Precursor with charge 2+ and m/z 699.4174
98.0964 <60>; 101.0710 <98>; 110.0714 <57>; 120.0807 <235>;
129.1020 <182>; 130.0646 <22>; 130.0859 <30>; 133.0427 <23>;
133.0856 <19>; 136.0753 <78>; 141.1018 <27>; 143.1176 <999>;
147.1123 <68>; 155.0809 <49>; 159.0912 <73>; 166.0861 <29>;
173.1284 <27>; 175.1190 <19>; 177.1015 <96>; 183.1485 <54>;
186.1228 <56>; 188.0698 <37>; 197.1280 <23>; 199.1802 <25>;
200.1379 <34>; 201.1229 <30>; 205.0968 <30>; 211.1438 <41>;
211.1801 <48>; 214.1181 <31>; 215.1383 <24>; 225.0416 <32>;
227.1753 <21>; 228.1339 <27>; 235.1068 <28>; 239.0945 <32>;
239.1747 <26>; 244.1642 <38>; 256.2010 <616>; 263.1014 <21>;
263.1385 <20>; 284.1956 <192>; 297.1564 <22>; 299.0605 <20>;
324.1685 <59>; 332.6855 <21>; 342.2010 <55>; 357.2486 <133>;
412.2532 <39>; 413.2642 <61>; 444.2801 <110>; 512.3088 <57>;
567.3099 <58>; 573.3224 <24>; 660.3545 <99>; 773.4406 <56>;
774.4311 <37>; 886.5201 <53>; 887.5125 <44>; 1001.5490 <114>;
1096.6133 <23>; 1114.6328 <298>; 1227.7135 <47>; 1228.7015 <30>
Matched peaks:
mz,ion
147.1123,y1 +K
357.2486,y3 +PI
444.2801,y4 +S
573.3224,y5 +E
660.3545,y6 +S
773.4406,y7 +I
886.5201,y8 +L
1001.5490,y9 +D
1114.6328,y10 +L
1227.7135,y11 +I
284.1956,b2 +(+57.02)-II
512.3088,b4 +LD
129.1020,y1-H2O
130.0859,y1-NH3
1096.6133,y10-H2O
143.1176,a1
256.2010,a2
173.1284,int(IS-CO)
183.1485,int(PI-CO)
199.1802,int(IL-CO)
201.1229,int(IS)
211.1438,int(PI)
227.1753,int(IL)
342.2010,int(ILD)
Leading candidate: (+57.02)-IILDLISESPIK, 85%
Modifications: carbamidomethylation on the N-terminus; Molecular formula: C64H112N14O20; Monoisotopic mass: 1396.8177 Da; Share of listed intensity explained: 65%; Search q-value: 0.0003

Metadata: Enzymatic digestion was performed using trypsin. The method of fragmentation was HCD.